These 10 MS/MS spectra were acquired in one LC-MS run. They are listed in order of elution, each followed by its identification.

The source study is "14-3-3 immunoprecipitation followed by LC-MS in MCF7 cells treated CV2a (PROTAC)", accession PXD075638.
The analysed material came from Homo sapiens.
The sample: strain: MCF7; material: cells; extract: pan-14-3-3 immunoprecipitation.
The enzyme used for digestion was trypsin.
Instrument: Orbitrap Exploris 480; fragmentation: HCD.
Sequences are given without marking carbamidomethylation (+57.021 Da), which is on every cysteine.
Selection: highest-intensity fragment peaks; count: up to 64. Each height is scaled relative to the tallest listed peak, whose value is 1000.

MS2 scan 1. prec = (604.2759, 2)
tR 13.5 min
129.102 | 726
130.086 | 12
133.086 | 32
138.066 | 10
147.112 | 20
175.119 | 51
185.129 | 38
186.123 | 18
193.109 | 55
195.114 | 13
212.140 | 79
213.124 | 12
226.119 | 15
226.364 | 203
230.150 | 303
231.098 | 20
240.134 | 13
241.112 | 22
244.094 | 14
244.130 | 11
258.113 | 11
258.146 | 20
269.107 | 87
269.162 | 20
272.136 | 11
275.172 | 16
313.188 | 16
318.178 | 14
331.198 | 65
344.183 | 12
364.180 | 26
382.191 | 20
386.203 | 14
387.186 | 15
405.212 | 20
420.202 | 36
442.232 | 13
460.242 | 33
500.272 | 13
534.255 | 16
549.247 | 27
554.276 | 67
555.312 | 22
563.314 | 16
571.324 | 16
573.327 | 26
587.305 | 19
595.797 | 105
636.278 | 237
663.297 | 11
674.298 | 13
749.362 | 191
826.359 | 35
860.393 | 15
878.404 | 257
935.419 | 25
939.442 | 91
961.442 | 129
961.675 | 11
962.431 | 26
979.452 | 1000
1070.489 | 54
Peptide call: HMIYEESGNK
Estimated probability: 90%
Competing matches: none in contention
Mass error: +2.8 ppm | Bonds covered: 8 of 9
Fragment annotation: y1-18 129.102; y1-17 130.086; y1 147.112; a2 241.112; y2-17 244.130; b2 269.107; y3 318.178; b3-18 364.180; b3 382.191; y4 405.212; y5 534.255; y6 663.297; b5 674.298; y7 826.359; y8 939.442; y9 1070.489
Likely co-fragmented peptide: TKTEISEMNR, 2+, precursor 604.80. Ions: y1 175.119; b2 230.150; b3 331.198; y3 420.202; b4 460.242; y4 549.247; b5 573.327; y5 636.278; y6 749.362; y7 878.404; y8 979.452

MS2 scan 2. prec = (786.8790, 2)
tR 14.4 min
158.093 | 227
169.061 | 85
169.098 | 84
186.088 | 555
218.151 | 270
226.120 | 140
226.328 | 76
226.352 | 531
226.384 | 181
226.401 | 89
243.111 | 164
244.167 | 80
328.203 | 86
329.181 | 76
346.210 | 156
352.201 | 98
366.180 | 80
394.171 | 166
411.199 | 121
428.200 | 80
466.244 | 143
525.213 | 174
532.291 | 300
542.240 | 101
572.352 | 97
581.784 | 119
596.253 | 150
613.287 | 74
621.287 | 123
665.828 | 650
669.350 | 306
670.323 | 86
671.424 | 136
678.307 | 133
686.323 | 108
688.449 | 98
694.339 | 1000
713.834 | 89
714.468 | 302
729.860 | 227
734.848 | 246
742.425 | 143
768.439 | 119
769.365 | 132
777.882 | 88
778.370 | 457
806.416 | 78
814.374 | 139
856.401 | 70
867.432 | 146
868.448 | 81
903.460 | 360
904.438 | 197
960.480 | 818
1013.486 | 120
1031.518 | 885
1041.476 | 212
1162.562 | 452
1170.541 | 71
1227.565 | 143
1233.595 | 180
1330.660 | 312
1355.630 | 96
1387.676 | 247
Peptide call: NAGPAMAGPHHWQAK
Estimated probability: 99%
Competing matches: none in contention
Mass error: +1.2 ppm | Bonds covered: 14 of 14
Fragment annotation: a2 158.093; b2-17 169.061; int. PA 169.098; b2 186.088; y2 218.151; int. AGP 226.120; b3 243.111; y3-17 329.181; y3 346.210; b5-17 394.171; b5 411.199; int. PAMAG 428.200; b6-17 525.213; y4 532.291; b6 542.240; y10^2 581.784; b7-17 596.253; b7 613.287; y12^2 665.828; y5 669.350; b13^2 678.307; int. PHHWQ 686.323; y13^2 694.339; b14^2 713.834; y14^2 729.860; precursor-18^2 777.882; precursor-17^2 778.370; y6 806.416; y7 903.460; y8 960.480; y9 1031.518; b11 1041.476; y10 1162.562; b12 1227.565; y11 1233.595; y12 1330.660; b13 1355.630; y13 1387.676

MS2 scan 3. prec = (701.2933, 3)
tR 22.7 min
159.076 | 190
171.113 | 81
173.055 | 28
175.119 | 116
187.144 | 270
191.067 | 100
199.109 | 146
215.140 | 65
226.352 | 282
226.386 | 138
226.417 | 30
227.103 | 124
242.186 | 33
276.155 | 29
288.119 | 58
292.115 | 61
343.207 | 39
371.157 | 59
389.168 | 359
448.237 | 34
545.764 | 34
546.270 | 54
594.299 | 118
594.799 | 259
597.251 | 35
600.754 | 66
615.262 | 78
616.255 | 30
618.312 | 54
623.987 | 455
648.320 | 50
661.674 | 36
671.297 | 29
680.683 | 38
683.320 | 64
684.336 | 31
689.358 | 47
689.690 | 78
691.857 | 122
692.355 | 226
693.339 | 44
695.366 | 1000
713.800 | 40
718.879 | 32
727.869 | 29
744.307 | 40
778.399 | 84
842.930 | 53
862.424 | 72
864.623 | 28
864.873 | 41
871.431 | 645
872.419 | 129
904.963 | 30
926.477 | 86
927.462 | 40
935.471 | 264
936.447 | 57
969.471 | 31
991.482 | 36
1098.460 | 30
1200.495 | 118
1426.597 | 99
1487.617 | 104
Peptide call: SAEPSDREPECTQPEPTGD
Estimated probability: 90%
Competing matches: none in contention
Mass error: +1.8 ppm | Bonds covered: 6 of 18
Fragment annotation: b2 159.076; y2-18 173.055; y2 191.067; b3 288.119; y3 292.115; y4-18 371.157; y4 389.168; y6-18 597.251; y6 615.262; b13^2 744.307; b13 1487.617

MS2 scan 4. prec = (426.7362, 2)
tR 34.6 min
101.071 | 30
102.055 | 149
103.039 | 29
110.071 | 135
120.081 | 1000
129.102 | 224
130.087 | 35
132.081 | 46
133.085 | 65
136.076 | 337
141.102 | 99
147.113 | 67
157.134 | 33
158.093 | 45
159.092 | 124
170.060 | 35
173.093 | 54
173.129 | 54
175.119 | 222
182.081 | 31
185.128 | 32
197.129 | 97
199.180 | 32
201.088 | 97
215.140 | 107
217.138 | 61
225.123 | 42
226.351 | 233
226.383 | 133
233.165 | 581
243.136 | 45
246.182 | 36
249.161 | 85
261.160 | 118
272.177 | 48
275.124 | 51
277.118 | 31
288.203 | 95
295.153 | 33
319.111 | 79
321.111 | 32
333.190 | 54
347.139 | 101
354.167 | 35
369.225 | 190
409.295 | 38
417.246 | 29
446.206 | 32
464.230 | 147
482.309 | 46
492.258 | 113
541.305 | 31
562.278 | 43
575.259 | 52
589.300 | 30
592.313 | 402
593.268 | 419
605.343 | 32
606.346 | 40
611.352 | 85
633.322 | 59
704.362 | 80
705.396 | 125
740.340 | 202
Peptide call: FLGSMAVK
Estimated probability: 95%
Competing matches: none in contention
Mass error: +0.4 ppm | Bonds covered: 4 of 7
Fragment annotation: immonium F 120.081; y1-18 129.102; y1-17 130.087; y1 147.113; a2 233.165; y2 246.182; b2 261.160; int. GSMA 347.139; y6 592.313; y7 705.396

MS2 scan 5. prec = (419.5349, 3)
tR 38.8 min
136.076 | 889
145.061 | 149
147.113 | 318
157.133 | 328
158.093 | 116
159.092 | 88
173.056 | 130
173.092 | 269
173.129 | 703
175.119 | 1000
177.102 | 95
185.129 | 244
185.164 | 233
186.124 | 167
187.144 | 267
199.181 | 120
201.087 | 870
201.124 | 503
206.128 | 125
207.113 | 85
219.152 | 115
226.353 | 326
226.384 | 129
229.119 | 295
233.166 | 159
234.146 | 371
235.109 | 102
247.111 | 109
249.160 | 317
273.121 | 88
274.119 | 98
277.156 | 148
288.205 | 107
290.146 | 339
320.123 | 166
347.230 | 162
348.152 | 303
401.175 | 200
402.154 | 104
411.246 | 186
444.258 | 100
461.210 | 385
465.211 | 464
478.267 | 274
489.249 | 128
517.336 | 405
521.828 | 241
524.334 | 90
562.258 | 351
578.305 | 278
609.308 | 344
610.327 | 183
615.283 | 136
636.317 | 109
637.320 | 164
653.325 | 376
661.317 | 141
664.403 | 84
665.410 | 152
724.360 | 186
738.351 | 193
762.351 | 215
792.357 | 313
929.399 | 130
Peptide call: YLAEFATGNDR
Estimated probability: 99%
Competing matches: none in contention
Mass error: -0.4 ppm | Bonds covered: 5 of 10
Fragment annotation: immonium Y 136.076; y1-17 158.093; y1 175.119; a2 249.160; y2-17 273.121; b2 277.156; y2 290.146; y4 461.210; y5 562.258; y6-18 615.283; y7-18 762.351

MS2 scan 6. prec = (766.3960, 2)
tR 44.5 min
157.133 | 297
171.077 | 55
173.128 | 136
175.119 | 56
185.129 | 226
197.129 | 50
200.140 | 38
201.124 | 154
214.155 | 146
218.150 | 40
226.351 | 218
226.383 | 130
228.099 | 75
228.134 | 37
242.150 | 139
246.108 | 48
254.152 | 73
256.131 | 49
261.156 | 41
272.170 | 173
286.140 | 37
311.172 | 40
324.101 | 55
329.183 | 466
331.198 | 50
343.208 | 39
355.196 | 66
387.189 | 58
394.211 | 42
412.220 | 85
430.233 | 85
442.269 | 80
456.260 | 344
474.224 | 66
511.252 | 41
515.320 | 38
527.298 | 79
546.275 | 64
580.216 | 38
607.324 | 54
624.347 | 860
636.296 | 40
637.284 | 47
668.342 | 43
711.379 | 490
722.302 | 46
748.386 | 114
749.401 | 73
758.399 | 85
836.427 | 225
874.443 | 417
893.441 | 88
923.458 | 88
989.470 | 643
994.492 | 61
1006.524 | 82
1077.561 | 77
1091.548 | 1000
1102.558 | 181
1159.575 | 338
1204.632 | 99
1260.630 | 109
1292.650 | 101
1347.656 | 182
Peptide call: ALSTGLDYSPPSAPR
Estimated probability: 90%
Competing matches: none in contention
Mass error: +6.3 ppm | Bonds covered: 11 of 14
Fragment annotation: a2 157.133; int. LS-28 173.128; y1 175.119; b2 185.129; int. LS 201.124; int. STG-18 228.099; int. STG 246.108; b3-18 254.152; int. PSA 256.131; y2 272.170; int. GLD 286.140; y3 343.208; b4-18 355.196; int. TGLD 387.189; b5-18 412.220; b5 430.233; y5 527.298; y6-17 607.324; y6 624.347; y7 711.379; y8 874.443; y9 989.470; y11 1159.575; y13 1347.656

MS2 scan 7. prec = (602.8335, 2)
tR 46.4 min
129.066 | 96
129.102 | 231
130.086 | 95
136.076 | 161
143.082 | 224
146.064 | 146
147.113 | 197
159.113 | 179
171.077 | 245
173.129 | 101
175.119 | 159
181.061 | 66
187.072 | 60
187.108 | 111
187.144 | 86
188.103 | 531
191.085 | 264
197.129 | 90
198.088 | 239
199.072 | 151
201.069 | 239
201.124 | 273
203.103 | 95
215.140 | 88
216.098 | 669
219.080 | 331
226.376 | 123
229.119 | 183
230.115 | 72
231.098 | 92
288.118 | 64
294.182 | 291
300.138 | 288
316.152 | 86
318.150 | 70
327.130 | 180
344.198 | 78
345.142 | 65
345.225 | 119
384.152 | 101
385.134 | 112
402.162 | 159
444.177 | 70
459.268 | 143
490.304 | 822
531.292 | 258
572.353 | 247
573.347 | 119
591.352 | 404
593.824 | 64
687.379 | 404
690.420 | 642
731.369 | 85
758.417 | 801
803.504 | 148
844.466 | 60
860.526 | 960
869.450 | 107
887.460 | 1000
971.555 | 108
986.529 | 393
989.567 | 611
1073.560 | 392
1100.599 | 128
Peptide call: NTEGIVTPVFK
Estimated probability: 99%
Competing matches: none in contention
Mass error: +2.1 ppm | Bonds covered: 8 of 10
Fragment annotation: y1-18 129.102; y1-17 130.086; y1 147.113; int. VT-28 173.129; int. EG 187.072; a2 188.103; int. PV 197.129; b2-18 198.088; b2-17 199.072; int. VT 201.124; int. TE-28 203.103; b2 216.098; int. TE 231.098; int. TEG 288.118; y2 294.182; b3-18 327.130; int. PVF 344.198; b3 345.142; b4-18 384.152; b4-17 385.134; b4 402.162; y4 490.304; y5-18 573.347; y5 591.352; precursor-18^2 593.824; y6 690.420; y7 803.504; y8 860.526; y9-18 971.555; y9 989.567
Likely co-fragmented peptide: MSVEADINGLR, 2+, precursor 602.80. Ions: y1 175.119; b2 219.080; b3 318.150; y3 345.225; y4 459.268; y5 572.353; y6 687.379; y7 758.417; y8 887.460; y9 986.529; y10 1073.560

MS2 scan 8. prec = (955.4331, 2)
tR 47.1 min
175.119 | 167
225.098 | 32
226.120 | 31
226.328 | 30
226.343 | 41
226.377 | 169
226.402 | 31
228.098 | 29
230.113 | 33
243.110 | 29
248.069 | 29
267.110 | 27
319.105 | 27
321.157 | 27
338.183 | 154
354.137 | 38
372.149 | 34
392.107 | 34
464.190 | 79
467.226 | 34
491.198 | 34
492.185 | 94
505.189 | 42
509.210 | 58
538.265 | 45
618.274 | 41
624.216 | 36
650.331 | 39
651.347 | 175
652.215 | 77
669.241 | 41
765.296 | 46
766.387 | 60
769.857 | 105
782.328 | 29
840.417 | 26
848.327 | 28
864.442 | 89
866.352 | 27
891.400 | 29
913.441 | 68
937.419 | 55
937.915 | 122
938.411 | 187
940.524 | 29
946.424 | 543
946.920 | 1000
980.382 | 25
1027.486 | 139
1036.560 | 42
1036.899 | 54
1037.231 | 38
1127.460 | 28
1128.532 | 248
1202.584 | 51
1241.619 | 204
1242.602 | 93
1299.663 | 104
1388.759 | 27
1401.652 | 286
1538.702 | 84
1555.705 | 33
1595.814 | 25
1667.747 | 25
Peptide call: QNEHCLTNFDLAEYR
Estimated probability: 99%
Competing matches: none in contention
Mass error: +4.8 ppm | Bonds covered: 13 of 14
Fragment annotation: y1 175.119; b2-18 225.098; b2 243.110; int. EH 267.110; y2-17 321.157; y2 338.183; b3-18 354.137; b3 372.149; y3 467.226; b4-18 491.198; b4-17 492.185; b4 509.210; y4 538.265; y5 651.347; b5-17 652.215; b5 669.241; b6-17 765.296; y12^2 769.857; b6 782.328; b7-17 866.352; y14^2 891.400; y7 913.441; precursor-18^2 946.424; precursor-17^2 946.920; b8-17 980.382; y8 1027.486; b9-17 1127.460; y9 1128.532; y10 1241.619; y11 1401.652; y12 1538.702; y13 1667.747

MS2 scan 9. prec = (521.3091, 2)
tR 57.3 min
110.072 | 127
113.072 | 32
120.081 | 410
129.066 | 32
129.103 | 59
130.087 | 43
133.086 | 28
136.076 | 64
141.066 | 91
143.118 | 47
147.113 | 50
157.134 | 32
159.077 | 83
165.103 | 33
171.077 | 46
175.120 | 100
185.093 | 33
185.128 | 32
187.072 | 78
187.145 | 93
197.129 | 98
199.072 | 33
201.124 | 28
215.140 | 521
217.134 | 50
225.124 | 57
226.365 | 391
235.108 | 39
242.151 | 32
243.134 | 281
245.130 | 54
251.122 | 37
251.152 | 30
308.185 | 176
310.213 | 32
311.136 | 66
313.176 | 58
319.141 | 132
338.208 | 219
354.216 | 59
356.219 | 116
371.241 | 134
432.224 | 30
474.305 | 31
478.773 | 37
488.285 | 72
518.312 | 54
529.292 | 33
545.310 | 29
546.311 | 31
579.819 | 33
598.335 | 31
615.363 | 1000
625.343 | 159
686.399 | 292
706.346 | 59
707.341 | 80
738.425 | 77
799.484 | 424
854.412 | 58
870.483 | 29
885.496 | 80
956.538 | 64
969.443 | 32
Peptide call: EILAPFPVR
Estimated probability: 99%
Competing matches: none in contention
Mass error: +1.7 ppm | Bonds covered: 6 of 8
Fragment annotation: immonium F 120.081; int. LA-28 157.134; y1 175.120; int. LA 185.128; int. PV 197.129; a2 215.140; int. PF-28 217.134; b2-18 225.124; b2 243.134; int. PF 245.130; y5^2 308.185; b3-18 338.208; y3-17 354.216; b3 356.219; y3 371.241; y4 518.312; y5-17 598.335; y5 615.363; y6 686.399; y7 799.484

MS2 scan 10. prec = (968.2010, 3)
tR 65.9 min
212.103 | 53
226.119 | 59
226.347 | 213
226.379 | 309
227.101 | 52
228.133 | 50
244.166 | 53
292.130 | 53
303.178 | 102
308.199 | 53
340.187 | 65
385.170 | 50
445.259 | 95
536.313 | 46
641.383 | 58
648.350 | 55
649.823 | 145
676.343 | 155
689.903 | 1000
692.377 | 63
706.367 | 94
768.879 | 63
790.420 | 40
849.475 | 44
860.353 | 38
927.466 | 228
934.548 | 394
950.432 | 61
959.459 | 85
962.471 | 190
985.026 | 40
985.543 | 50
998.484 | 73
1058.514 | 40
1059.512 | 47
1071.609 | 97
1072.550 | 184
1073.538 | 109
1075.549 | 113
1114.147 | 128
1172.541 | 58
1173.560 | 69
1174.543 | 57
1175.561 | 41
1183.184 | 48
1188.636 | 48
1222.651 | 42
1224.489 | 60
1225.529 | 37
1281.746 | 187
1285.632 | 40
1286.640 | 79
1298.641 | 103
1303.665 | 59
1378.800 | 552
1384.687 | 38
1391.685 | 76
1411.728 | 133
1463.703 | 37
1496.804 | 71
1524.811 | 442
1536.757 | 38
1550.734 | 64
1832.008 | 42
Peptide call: GPALAEHPGELPELLPPIHPGLLHLER
Estimated probability: 90%
Competing matches: none in contention
Mass error: -1.8 ppm | Bonds covered: 10 of 26
Fragment annotation: b3 226.119; int. LPP 308.199; int. ELP 340.187; int. PPIH 445.259; y9^2 536.313; y11^2 641.383; a7 648.350; b13^2 649.823; b7 676.343; y12^2 689.903; b14^2 706.367; y8 934.548; b10 959.459; b19^2 985.026; y9 1071.609; b11 1072.550; y11 1281.746; b13 1298.641; y12 1378.800; b14 1411.728; b15 1524.811; b18 1832.008